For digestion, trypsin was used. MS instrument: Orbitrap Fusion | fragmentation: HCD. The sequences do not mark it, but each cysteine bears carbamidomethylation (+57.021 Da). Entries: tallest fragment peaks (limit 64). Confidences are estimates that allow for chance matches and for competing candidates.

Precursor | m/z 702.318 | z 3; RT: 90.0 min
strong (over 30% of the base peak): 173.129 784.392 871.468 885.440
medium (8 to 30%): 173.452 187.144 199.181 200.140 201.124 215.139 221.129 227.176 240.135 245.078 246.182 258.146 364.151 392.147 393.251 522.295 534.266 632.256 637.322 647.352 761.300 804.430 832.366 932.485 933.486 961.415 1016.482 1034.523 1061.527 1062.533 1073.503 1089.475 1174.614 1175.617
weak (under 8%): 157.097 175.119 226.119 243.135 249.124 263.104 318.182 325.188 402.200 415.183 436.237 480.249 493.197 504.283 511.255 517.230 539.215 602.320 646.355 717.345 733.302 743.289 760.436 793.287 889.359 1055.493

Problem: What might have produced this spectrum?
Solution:
1. SISDKADDEAGMTFDEFVK (0.99)

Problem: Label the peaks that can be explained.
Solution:
246.18: y2+
393.25: y3+
522.30: y4+
637.32: y5+
784.39: y6+
885.44: y7+
1016.48: y8+
1073.50: y9+
201.12: b2+
602.32: b6+
717.35: b7+
832.37: b8+
961.42: b9+
1089.48: b11+
504.28: y4-H2O+
1055.49: y9-H2O+
173.13: a2+
364.15: internal TFD
392.15: internal FDE
402.20: internal SDKA
493.20: internal TFDE
539.22: internal FDEF

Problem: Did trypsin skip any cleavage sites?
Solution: n = 1; after K5.

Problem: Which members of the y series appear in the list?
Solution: y2, y3, y4, y5, y6, y7, y8 and y9.